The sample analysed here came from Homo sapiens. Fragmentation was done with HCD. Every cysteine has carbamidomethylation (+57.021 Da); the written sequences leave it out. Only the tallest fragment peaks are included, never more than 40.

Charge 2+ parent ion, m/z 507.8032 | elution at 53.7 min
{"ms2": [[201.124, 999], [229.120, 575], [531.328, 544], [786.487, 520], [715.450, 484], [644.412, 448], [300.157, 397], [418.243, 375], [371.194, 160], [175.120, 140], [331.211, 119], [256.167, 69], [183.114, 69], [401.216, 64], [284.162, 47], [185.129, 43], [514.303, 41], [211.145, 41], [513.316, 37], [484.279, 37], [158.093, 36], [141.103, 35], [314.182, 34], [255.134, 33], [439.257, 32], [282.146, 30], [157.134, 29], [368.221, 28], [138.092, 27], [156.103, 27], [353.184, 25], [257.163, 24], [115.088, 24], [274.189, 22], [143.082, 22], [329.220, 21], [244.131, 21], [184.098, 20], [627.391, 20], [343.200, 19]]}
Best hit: DLAALLSGVR
Probability correct: 99%
PTMs: none
Chemical formula: C44H79N13O14
Theoretical neutral mass: 1013.5869 Da
Precursor error: +4.8 ppm
Matched intensity: 93%
Organism: Homo sapiens
Peaks accounted for: 201.124 -> a2, 229.120 -> b2, 531.328 -> y5, 786.487 -> y8, 715.450 -> y7, 644.412 -> y6, 300.157 -> b3, 418.243 -> y4, 371.194 -> b4, 175.120 -> y1, 331.211 -> y3, 256.167 -> int. LAA, 401.216 -> y4-NH3, 185.129 -> int. LA, 514.303 -> y5-NH3, 513.316 -> y5-H2O, 484.279 -> b5, 158.093 -> y1-NH3, 314.182 -> y3-NH3, 282.146 -> b3-H2O, 157.134 -> int. LA-CO, 353.184 -> b4-H2O, 257.163 -> y2-NH3, 115.088 -> int. AA-CO, 274.189 -> y2, 143.082 -> int. AA, 244.131 -> int. SGV, 627.391 -> y6-NH3, 343.200 -> a4